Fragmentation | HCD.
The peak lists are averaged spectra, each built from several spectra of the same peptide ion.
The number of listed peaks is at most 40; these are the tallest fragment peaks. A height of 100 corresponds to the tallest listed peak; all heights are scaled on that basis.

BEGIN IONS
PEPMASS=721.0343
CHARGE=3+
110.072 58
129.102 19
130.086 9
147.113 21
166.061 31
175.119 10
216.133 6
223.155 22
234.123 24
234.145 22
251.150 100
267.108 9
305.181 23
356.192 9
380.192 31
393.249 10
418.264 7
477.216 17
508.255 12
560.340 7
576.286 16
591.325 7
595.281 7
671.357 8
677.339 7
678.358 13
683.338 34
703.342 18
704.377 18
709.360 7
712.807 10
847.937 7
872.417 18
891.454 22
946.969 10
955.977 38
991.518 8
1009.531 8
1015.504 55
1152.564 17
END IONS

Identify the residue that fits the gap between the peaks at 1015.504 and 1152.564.
The spacing comes out at 137.060. That corresponds to histidine (H), residue mass 137.059.

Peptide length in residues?
Residue count: 21.

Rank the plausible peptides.
LHESGALTTVHPENDAAIASK
Confidence: almost certain

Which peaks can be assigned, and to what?
251.150	b2
110.072	Imm-H
1015.504	y10
955.977	y19^2
683.338	y20^3
380.192	b3
305.181	y3
234.145	y2
891.454	y18^2
223.155	a2
147.113	y1
129.102	y1-H2O
872.417	b17^2
1152.564	y11
508.255	y10^2
946.969	y19-H2O^2
130.086	y1-NH3
267.108	internal-HE
991.518	b10-H2O
1009.531	b10
847.937	y17^2
418.264	y4
595.281	b6
560.340	y6
216.133	y2-H2O